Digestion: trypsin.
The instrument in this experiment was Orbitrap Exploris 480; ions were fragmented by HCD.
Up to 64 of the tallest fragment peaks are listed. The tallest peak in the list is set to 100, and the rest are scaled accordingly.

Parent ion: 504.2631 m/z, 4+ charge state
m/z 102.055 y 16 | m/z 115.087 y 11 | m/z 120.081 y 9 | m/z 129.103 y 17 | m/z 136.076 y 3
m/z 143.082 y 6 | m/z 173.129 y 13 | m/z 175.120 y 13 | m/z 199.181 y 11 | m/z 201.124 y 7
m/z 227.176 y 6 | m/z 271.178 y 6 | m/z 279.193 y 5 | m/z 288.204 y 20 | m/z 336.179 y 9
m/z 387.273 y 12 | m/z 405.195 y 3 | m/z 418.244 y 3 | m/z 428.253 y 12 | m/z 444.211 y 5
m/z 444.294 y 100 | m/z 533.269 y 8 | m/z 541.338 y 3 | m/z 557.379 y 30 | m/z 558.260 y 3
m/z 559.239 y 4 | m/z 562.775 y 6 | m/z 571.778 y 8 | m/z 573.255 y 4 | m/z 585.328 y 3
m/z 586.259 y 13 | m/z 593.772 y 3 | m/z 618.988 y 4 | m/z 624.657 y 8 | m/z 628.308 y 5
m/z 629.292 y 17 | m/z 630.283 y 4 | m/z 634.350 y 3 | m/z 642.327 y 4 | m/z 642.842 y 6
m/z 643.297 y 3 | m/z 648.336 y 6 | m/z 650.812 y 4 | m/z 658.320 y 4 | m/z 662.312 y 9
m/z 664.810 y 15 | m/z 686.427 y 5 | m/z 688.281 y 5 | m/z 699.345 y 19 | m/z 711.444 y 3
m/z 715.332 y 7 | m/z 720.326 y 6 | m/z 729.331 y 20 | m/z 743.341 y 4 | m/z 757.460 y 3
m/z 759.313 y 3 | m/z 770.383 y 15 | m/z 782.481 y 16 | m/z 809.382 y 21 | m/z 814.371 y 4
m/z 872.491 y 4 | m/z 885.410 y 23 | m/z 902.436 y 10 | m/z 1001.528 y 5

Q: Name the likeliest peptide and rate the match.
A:
  AAGRDDLADKEDAELGVIR	99%

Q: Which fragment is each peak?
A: 102.055 imm(E); 115.087 a2; 143.082 b2; 175.120 y1; 271.178 y2-NH3; 279.193 y5^2; 288.204 y2; 387.273 y3; 444.211 internal ADKE; 444.294 y4; 557.379 y5; 562.775 b11-H2O^2; 571.778 b11^2; 586.259 b6; 624.657 y17^3; 629.292 b12^2; 648.336 y18^3; 664.810 b13^2; 686.427 y6; 699.345 b7; 720.326 b14-H2O^2; 729.331 b14^2; 757.460 y7; 770.383 b8; 872.491 y8; 885.410 b9; 1001.528 y9
Likely also present: IIAAVIPPSK (2+), giving 227.176 b2; 428.253 y4; 541.338 y5; 711.444 y7; 782.481 y8